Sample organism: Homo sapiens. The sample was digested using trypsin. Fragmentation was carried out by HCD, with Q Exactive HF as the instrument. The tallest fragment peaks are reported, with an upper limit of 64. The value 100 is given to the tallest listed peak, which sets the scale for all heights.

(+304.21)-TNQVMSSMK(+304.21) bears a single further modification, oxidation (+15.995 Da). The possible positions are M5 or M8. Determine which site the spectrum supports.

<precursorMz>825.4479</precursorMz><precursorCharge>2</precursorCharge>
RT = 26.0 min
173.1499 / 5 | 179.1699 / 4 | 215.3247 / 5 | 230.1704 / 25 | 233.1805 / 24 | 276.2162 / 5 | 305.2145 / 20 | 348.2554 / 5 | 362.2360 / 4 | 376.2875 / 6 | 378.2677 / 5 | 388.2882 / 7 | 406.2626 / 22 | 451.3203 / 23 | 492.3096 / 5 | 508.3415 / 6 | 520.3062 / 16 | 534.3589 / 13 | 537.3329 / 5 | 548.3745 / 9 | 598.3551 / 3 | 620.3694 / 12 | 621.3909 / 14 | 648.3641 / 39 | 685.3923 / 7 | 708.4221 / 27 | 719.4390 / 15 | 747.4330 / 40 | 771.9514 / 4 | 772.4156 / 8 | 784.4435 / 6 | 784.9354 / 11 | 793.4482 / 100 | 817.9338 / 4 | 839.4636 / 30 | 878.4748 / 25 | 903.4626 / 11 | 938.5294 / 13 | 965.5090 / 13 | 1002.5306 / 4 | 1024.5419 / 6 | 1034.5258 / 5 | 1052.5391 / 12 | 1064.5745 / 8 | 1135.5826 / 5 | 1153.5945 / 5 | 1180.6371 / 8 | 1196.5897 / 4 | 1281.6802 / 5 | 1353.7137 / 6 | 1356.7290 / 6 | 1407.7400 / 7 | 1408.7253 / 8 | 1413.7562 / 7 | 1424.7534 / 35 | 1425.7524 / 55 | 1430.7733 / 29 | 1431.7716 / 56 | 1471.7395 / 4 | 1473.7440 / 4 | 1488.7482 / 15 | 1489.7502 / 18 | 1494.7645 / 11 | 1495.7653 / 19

What is seen for b5 at 878.4748, b6 at 965.5090 and b7 at 1052.5391 fits M8 and does not fit M5. The site of modification is M8; the peptide is (+304.21)-TNQVMSSM(+15.99)K(+304.21).

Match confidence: 0.99
Assigned peaks: 451.3203 (y1); 598.3551 (y2); 685.3923 (y3); 772.4156 (y4); 903.4626 (y5); 1002.5306 (y6); 406.2626 (b1); 520.3062 (b2); 648.3641 (b3); 747.4330 (b4); 878.4748 (b5); 965.5090 (b6); 1052.5391 (b7); 534.3589 (y2-CH4SO); 621.3909 (y3-CH4SO); 708.4221 (y4-CH4SO); 839.4636 (y5-CH4SO); 938.5294 (y6-CH4SO); 1180.6371 (y8-CH4SO); 1034.5258 (b7-H2O); 1135.5826 (b8-CH4SO); 378.2677 (a1); 492.3096 (a2); 620.3694 (a3); 719.4390 (a4); 1024.5419 (a7); 793.4482 (precursor-CH4SO++); 305.2145 (cleaved tag)